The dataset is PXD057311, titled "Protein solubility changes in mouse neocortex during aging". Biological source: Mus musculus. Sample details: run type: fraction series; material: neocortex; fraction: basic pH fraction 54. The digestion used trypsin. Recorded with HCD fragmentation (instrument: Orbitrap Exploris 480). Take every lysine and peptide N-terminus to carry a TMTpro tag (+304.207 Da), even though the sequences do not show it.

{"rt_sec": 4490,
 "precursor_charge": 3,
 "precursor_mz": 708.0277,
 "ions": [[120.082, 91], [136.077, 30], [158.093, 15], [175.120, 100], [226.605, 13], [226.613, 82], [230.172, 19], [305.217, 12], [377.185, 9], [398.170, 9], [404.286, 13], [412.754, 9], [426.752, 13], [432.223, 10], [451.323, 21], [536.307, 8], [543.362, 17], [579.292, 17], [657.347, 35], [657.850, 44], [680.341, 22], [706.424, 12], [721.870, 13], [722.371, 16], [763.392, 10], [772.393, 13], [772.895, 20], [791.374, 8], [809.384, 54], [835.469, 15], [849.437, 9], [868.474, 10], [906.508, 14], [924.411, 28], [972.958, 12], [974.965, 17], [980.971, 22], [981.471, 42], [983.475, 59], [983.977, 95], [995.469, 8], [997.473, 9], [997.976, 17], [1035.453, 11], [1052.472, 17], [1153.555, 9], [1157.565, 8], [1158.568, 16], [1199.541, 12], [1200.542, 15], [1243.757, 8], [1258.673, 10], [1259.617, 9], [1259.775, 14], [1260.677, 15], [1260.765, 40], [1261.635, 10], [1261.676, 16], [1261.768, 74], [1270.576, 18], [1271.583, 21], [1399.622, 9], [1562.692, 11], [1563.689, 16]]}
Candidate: VRYEAFQDETFQER
Match probability: 0.99
Modifications: only the fixed ones
Mass error: +7.6 ppm
Share of listed intensity explained: 52%
Backbone bonds with an ion: 12 of 13
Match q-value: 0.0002
Protein match: Hephaestin (Heph, Q9Z0Z4)
Residues: 431-444
Species: Mus musculus
Measured neutral mass: 2121.061 Da
Marked peaks:
immonium F	120.082
immonium Y	136.077
y(1)-NH3	158.093
y(1)	175.120
intact tag	305.217
internal TFQ	377.185
b(1)	404.286
b(4) 2+	426.752
y(3)	432.223
b(2)-NH3	543.362
y(4)	579.292
b(8) 2+	657.347
b(8) 2+ 13C	657.850
y(5)	680.341
b(3)-NH3	706.424
b(9) 2+	721.870
b(9) 2+ 13C	722.371
b(10)-H2O 2+	763.392
b(10) 2+	772.393
b(10) 2+ 13C	772.895
y(6)-H2O	791.374
y(6)	809.384
b(4)-NH3	835.469
b(5)-NH3	906.508
y(7)	924.411
y(8)-NH3	1035.453
y(8)	1052.472
y(9)	1199.541
y(9) 13C	1200.542
y(10)	1270.576
y(10) 13C	1271.583
y(11)	1399.622
y(12)	1562.692
y(12) 13C	1563.689